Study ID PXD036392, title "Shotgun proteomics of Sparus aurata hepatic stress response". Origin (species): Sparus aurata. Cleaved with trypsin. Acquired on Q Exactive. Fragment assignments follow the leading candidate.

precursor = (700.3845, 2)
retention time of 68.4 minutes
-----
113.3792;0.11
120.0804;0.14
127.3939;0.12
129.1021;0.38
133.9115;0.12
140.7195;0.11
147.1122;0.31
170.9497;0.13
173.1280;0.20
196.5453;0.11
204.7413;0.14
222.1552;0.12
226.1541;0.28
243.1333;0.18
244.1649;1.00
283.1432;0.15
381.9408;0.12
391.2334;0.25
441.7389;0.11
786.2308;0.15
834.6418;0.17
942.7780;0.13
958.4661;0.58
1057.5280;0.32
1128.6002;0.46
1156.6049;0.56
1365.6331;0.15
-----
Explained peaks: {"y1-H2O+": 129.1021, "y1+": 147.1122, "y2-H2O+": 226.1541, "b2+": 243.1333, "y2+": 244.1649, "b8+": 958.4661, "b9+": 1057.5280, "a10+": 1128.6002, "b10+": 1156.6049}
Assignment: IEMELRADVVPK, 0.90
Modifications: none
Formula: C61H106N16O19S
Precursor mass error: +0.3 ppm
Cleavages seen: 5 of 11
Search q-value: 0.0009
Source protein: Peptidyl-prolyl cis-trans isomerase (LOC115592636, A0A671YKH6)
Protein positions: 20-31
Precursor neutral mass: 1398.754 Da
Order taken from the database: I1-E2, M3-D8